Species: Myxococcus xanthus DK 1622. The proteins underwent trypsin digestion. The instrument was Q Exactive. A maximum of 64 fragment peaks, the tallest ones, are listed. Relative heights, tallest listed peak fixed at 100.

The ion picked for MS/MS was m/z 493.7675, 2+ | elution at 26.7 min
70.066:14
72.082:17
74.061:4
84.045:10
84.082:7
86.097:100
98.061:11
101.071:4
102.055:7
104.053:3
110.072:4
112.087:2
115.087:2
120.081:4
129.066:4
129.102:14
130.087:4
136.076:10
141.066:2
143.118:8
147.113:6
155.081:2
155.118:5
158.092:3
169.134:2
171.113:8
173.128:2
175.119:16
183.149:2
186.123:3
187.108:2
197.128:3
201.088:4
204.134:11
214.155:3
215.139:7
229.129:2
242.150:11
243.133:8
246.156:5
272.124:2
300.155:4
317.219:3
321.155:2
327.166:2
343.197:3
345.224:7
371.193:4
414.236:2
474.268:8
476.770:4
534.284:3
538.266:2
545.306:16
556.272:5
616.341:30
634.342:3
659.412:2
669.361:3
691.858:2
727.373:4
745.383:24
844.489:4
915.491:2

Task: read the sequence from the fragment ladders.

Neutral mass 985.520 Da (precursor m/z 493.7675, 2+).

Here is the y series, read from the C-terminus and starting from water plus a proton (19.018):
y1 175.119: +156.101 = R
y2 246.156: +71.037 = A
y3 345.224: +99.068 = V
y4 474.268: +129.044 = E
y5 545.306: +71.038 = A
y6 616.341: +71.035 = A
y7 745.383: +129.042 = E
y9 915.491: +170.108 = a gap consistent with A + V, or G + L/I
Step from the last y ion to MH+: 71.04 = A

The b-ion series, read from the N-terminus, with a start of 1.007 (one proton):
b? 129.066: +128.059 = a gap consistent with Q, or A + G
b? 242.150: +113.084 = L/I
b? 371.193: +129.043 = E

b 129.066 plus y 915.491 differs from the neutral mass plus two protons by 57.02 = G

Peptide: AGLEAAEVAR | calculated mass: 985.519 Da. Note that the steps do not separate L from I.

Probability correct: 0.99
Fragment ions: 86.10 [immonium L/I] | 616.34 [y6] | 745.38 [y7] | 72.08 [immonium V] | 545.31 [y5] | 175.12 [y1] | 242.15 [b3] | 84.05 [immonium E-18] | 474.27 [y4] | 171.11 [internal-GL] | 143.12 [internal-GL-28] | 243.13 [internal-LE] | 215.14 [internal-LE-28] | 345.22 [y3] | 102.06 [immonium E] | 246.16 [y2] | 129.07 [b2] | 201.09 [internal-EA] | 371.19 [b4] | 101.07 [a2] | 727.37 [y7-18] | 300.16 [internal-GLE] | 343.20 [a4] | 158.09 [y1-17] | 214.16 [a3] | 915.49 [y9] | 272.12 [internal-EAA] | 112.09 [immonium R-17] | 229.13 [y2-17]